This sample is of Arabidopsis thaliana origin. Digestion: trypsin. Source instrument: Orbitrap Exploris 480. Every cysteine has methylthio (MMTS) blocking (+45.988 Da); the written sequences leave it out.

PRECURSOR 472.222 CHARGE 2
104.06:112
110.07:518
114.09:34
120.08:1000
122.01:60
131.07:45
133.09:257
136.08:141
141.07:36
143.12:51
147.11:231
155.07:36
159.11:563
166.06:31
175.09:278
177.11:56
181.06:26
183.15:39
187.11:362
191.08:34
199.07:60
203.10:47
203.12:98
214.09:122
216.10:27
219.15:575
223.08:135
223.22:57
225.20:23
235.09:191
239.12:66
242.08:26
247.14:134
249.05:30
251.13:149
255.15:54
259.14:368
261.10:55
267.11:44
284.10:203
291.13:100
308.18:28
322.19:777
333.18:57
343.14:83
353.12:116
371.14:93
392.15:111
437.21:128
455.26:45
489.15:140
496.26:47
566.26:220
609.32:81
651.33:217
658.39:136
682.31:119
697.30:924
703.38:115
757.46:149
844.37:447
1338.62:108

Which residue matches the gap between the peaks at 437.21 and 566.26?
Gap: 129.05 | Match: glutamate (E) | Residue mass: 129.04

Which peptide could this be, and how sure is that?
VFMEDFR (99%)

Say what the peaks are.
imm. F = 120.08, a_2 = 219.15, b_2 = 247.14, y_2 = 322.19, int. EDF = 392.15, y_3 = 437.21, y_4 = 566.26, y_5 = 697.30, y_6 = 844.37

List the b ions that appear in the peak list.
b2.

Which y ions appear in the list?
y2, y3, y4, y5 and y6.

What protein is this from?
High mobility group B protein 2 (HMGB2, O49596), residues 47 to 53 (not unique: other genes encoding it, 4).

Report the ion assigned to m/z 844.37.
The peak at m/z 844.37 is assigned to y_6, which represents the last 6 residues (FMEDFR), charge 1+.